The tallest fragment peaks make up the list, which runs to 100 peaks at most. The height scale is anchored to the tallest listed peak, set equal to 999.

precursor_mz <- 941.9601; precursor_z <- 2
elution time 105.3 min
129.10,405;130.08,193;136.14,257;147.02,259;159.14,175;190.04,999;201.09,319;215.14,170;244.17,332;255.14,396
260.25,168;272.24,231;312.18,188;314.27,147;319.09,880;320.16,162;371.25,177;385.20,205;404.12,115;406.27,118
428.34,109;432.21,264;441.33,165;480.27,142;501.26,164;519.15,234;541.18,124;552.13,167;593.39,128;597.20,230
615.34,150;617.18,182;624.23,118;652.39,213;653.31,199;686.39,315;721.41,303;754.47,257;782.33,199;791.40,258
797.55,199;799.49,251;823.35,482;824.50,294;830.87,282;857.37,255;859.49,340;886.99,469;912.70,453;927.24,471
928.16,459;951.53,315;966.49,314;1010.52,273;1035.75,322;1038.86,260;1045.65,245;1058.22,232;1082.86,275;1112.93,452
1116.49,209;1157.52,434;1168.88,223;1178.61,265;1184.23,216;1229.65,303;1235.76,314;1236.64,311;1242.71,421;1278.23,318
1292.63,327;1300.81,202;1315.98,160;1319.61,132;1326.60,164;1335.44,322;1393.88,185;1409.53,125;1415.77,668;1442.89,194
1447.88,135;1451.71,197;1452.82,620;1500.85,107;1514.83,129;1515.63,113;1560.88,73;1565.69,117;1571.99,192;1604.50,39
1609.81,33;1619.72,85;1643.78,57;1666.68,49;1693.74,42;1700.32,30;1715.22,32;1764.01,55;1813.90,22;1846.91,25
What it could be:
#1 (ac)-M(ox)ELSEGNLQGLTEYLK - 0.99
Calculated mass: 1881.9030 Da | Precursor mass error: +1.4 ppm | Backbone bonds with an ion: 11 of 15 | Order not fixed by the main ion series: N7-L8, G10-L11, T12-Y14
Peak annotations: y1-H2O = 129.10; Imm-Y = 136.14; y1 = 147.02; b1 = 190.04; y2 = 260.25; b2 = 319.09; a3 = 404.12; y3-NH3 = 406.27; b3 = 432.21; b4-H2O = 501.26; b4 = 519.15; y5 = 653.31; a7 = 791.40; y7 = 823.35; y7 M+1 = 824.50; y8 = 951.53; y10 = 1178.61; y11 = 1235.76; y13 = 1451.71; y15 = 1693.74

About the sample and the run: The sample is from Xenopus laevis. Sample details: material: egg extract; extract: biotinylated H3.3 N-terminal tail peptide pull-down, streptavidin beads. Proteolytic enzyme: trypsin. Spectra from Orbitrap Fusion, fragmentation method HCD. Fragment tolerance: 0.5 m/z.